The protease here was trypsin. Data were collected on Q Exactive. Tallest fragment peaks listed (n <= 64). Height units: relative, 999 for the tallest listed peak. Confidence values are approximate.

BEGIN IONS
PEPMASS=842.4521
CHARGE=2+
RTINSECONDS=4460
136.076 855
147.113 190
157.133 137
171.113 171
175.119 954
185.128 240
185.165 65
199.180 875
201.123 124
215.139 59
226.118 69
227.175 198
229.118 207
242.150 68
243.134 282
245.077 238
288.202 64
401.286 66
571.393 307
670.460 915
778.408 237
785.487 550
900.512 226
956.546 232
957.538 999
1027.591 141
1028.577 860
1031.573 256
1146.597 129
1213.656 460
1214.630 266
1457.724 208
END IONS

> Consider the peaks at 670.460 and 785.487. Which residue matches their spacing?
The match is asparagine (N) with deamidation: gap 115.027, residue mass 115.027.

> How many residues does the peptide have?
A total of 16 residues.

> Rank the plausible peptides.
ILDEGQAGDN[Deamidated]VGLLLR, confident

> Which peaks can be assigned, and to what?
175.12	y1
288.20	y2
401.29	y3
571.39	y5
670.46	y6
785.49	y7
900.51	y8
957.54	y9
1028.58	y10
1213.66	y12
1457.72	y14
227.18	b2
199.18	a2
171.11	int. GL
201.12	int. LD-CO
229.12	int. LD
245.08	int. DE